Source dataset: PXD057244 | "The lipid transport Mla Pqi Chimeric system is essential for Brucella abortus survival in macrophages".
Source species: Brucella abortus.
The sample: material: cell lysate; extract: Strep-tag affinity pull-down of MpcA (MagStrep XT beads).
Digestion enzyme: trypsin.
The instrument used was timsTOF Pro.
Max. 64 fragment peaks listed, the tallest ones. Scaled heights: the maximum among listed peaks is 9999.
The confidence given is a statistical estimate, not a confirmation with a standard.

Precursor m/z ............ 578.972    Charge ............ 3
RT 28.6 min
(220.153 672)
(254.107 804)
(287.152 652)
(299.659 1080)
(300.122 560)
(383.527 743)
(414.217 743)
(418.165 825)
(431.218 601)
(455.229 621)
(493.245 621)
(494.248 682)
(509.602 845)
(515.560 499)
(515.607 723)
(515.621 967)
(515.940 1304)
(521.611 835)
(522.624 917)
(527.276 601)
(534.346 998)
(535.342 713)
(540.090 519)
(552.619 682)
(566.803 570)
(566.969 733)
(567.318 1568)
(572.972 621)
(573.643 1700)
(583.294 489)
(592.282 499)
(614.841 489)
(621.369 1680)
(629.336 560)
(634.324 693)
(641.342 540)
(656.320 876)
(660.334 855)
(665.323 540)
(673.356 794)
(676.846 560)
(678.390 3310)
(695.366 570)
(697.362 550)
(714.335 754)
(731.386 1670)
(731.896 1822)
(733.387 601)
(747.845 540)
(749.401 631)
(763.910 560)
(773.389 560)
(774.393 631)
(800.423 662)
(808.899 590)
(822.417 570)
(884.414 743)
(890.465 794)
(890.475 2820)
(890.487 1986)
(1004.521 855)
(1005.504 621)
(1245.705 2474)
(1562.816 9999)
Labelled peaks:
ion	m/z
b8-H2O^2	414.217
y9-NH3^2	494.248
y14^3	521.611
y4	534.346
y10^2	566.803
parent-H2O^3	572.972
b12-H2O^2	592.282
y11-NH3^2	614.841
y5	621.369
y6	678.390
b7	731.386
y14-NH3^2	773.389
y8	890.475
y9	1004.521
y11	1245.705
y14	1562.816
Candidate: TATSEIKNPDGSIVFR (confidence 0.99)
Modified residues: none | Elemental formula: C75H123N21O26 | Cleavages seen: 8 of 15 | Protein's organism: Brucella abortus | Precursor neutral mass: 1733.894 Da